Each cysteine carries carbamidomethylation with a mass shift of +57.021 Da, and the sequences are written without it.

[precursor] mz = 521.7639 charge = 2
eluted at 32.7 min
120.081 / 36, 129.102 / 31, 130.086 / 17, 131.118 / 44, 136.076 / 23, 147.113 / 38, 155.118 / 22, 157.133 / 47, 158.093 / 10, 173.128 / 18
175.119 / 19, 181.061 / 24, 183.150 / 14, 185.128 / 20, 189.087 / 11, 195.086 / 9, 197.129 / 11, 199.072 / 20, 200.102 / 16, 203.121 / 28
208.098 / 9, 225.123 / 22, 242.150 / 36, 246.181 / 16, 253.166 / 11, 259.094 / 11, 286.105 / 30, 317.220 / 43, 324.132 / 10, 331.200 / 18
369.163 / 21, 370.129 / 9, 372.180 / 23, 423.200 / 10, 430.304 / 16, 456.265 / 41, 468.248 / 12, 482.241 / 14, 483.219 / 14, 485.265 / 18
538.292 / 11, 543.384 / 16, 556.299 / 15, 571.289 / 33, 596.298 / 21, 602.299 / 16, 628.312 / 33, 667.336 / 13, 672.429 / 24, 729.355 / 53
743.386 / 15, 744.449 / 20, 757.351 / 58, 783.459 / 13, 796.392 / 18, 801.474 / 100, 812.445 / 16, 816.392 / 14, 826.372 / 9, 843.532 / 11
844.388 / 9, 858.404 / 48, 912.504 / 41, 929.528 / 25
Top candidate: ALDFQSYAK (99%)
Mods: none
Formula: C48H71N11O15
Error: +0.1 ppm
Explained intensity: 21%
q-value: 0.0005
Protein's organism: Mus musculus
Residues whose order the peaks leave open: A1-L2, S6-A8
Assigned peaks:
120.081 / 36 [immonium F], 129.102 / 31 [y1-H2O], 130.086 / 17 [y1-NH3], 131.118 / 44 [unknown], 136.076 / 23 [immonium Y], 147.113 / 38 [y1], 155.118 / 22 [unknown], 157.133 / 47 [a2], 158.093 / 10 [unknown], 173.128 / 18 [unknown]
175.119 / 19 [unknown], 181.061 / 24 [unknown], 183.150 / 14 [unknown], 185.128 / 20 [b2], 189.087 / 11 [unknown], 195.086 / 9 [unknown], 197.129 / 11 [unknown], 199.072 / 20 [unknown], 200.102 / 16 [unknown], 203.121 / 28 [unknown]
208.098 / 9 [unknown], 225.123 / 22 [unknown], 242.150 / 36 [unknown], 246.181 / 16 [unknown], 253.166 / 11 [unknown], 259.094 / 11 [unknown], 286.105 / 30 [unknown], 317.220 / 43 [unknown], 324.132 / 10 [unknown], 331.200 / 18 [unknown]
369.163 / 21 [unknown], 370.129 / 9 [unknown], 372.180 / 23 [unknown], 423.200 / 10 [unknown], 430.304 / 16 [unknown], 456.265 / 41 [unknown], 468.248 / 12 [y4], 482.241 / 14 [unknown], 483.219 / 14 [unknown], 485.265 / 18 [unknown]
538.292 / 11 [unknown], 543.384 / 16 [unknown], 556.299 / 15 [unknown], 571.289 / 33 [unknown], 596.298 / 21 [y5], 602.299 / 16 [unknown], 628.312 / 33 [unknown], 667.336 / 13 [unknown], 672.429 / 24 [unknown], 729.355 / 53 [unknown]
743.386 / 15 [y6], 744.449 / 20 [unknown], 757.351 / 58 [unknown], 783.459 / 13 [unknown], 796.392 / 18 [unknown], 801.474 / 100 [unknown], 812.445 / 16 [unknown], 816.392 / 14 [unknown], 826.372 / 9 [unknown], 843.532 / 11 [unknown]
844.388 / 9 [unknown], 858.404 / 48 [y7], 912.504 / 41 [unknown], 929.528 / 25 [unknown]

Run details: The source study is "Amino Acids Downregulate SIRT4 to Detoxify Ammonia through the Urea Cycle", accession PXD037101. The origin of the sample is Mus musculus. The sample: material: liver; extract: carbamyl-lysine peptide immunoenrichment. Proteins were proteolysed with trypsin. The spectra come from Orbitrap Fusion Lumos, and fragmentation was by HCD.